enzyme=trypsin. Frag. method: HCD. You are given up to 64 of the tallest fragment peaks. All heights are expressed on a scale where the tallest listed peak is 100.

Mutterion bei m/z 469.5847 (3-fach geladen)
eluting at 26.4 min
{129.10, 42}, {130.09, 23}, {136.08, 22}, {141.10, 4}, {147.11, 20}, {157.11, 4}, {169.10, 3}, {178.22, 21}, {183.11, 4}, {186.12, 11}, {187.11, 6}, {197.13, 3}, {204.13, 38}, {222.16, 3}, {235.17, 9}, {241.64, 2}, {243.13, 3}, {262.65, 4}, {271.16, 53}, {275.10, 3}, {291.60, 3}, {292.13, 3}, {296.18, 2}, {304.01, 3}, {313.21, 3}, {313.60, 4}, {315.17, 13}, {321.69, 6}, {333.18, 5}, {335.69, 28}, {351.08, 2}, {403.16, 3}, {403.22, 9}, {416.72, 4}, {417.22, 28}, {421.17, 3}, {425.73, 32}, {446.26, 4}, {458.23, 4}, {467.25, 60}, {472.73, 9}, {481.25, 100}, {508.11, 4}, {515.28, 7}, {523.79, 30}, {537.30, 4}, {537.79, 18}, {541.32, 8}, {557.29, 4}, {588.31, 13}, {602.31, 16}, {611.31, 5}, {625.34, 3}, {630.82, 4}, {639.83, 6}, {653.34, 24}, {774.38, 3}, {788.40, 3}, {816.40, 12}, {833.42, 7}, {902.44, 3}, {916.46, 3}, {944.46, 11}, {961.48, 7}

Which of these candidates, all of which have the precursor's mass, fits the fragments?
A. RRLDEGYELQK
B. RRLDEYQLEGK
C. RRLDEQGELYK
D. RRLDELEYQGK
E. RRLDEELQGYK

B
Matches (b and y ions) = 7 for A, 16 for B, 7 for C, 9 for D and 7 for E.

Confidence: confident, 99%
Fragment ions: y(1)-H2O 129.10 | y(1)-NH3 130.09 | immonium Y 136.08 | y(1) 147.11 | b(2)^2 157.11 | y(2)-H2O 186.12 | y(2)-NH3 187.11 | y(2) 204.13 | internal-LE 243.13 | b(4)-NH3^2 262.65 | b(4)^2 271.16 | internal-YQ 292.13 | b(2)-NH3 296.18 | b(2) 313.21 | y(3)-H2O 315.17 | y(3) 333.18 | b(5)^2 335.69 | internal-EYQ-H2O 403.16 | b(6)^2 417.22 | internal-EYQ 421.17 | y(4) 446.26 | b(7)-NH3^2 472.73 | b(7)^2 481.25 | b(8)^2 537.79 | b(4) 541.32 | y(5)-NH3 557.29 | b(9)^2 602.31 | b(10)^2 630.82 | b(5)-NH3 653.34 | b(6)-NH3 816.40 | b(6) 833.42 | b(7)-NH3 944.46 | b(7) 961.48